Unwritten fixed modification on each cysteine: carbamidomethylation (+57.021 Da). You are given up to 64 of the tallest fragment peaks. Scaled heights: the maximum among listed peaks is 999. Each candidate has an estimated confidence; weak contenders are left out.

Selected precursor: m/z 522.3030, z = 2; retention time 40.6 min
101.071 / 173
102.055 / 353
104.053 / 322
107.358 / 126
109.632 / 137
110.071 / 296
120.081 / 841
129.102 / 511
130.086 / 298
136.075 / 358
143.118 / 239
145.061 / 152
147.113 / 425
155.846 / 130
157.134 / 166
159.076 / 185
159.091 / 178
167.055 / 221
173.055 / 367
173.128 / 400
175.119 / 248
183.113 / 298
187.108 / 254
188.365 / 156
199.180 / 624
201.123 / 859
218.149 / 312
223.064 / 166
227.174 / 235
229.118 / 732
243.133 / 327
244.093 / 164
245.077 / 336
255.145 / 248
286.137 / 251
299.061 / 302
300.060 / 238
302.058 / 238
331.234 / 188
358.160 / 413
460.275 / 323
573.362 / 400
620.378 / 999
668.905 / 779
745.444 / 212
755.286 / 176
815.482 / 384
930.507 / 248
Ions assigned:
- 147.113: y1
- 218.149: y2
- 331.234: y3
- 460.275: y4
- 573.362: y5
- 815.482: y7
- 930.507: y8
- 229.118: b2
- 358.160: b3
- 129.102: y1-H2O
- 130.086: y1-NH3
- 201.123: a2
- 102.055: immonium E
Suggested sequence: LDELIELAK
Confidence: 0.99
Modifications: none
Molecular formula: C47H82N10O16
Calculated monoisotopic mass: 1042.5910 Da
Precursor mass error: +0.4 ppm
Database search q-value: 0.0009

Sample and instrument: Digestion was done with trypsin. For these measurements the instrument was Q Exactive HF and fragmentation was done by HCD.